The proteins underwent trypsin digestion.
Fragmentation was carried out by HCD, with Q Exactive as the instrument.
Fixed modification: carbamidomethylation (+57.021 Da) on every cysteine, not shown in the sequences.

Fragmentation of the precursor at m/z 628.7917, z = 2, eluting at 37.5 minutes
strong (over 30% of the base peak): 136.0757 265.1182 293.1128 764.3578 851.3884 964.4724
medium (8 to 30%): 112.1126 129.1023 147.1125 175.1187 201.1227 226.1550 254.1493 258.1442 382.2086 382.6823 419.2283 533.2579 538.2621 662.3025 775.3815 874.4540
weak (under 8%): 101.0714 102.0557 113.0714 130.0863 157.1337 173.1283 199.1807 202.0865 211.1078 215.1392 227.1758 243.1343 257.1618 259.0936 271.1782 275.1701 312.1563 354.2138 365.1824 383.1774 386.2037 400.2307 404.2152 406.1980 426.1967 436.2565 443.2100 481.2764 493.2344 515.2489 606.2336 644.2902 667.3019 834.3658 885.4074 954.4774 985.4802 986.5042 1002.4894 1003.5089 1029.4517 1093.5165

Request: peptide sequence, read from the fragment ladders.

The precursor ion at m/z 628.7917 carries charge 2+, so its neutral mass is 1255.569 Da.

Stepping through the y ions from the C-terminus, beginning from water plus a proton (19.018):
y1 175.1187: +156.1009 = R
y 538.2621: +363.1434 = a gap, not read here
y 667.3019: +129.0398 = E
y 764.3578: +97.0559 = P
y 851.3884: +87.0306 = S
y 964.4724: +113.0840 = L/I
y 1093.5165: +129.0441 = E
Whole peptide (MH+) minus the last y ion: 163.06 = Y

Reading from the N-terminal end, the b series starts at a proton (1.007):
b2 293.1128: +292.1055 = a gap that could be E + Y
b3 406.1980: +113.0852 = L/I
b4 493.2344: +87.0364 = S

From these steps alone: YELSPE<363.1434>R. L = Leu or Ile.

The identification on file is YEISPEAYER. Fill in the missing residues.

The gap of 363.1434 is AYE, calculated 363.143.
Its calculated mass is 1255.572 Da, and the precursor gives 1255.569.

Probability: 0.99
Peak annotations: 293.1128 -> b2, 136.0757 -> immonium Y, 265.1182 -> a2, 851.3884 -> y7, 764.3578 -> y6, 964.4724 -> y8, 382.6823 -> y6^2, 538.2621 -> y4, 175.1187 -> y1, 201.1227 -> internal IS, 1093.5165 -> y9, 667.3019 -> y5, 102.0557 -> immonium E, 406.1980 -> b3, 173.1283 -> internal IS-28, 243.1343 -> internal EI, 834.3658 -> y7-17, 426.1967 -> y7^2, 215.1392 -> internal EI-28, 493.2344 -> b4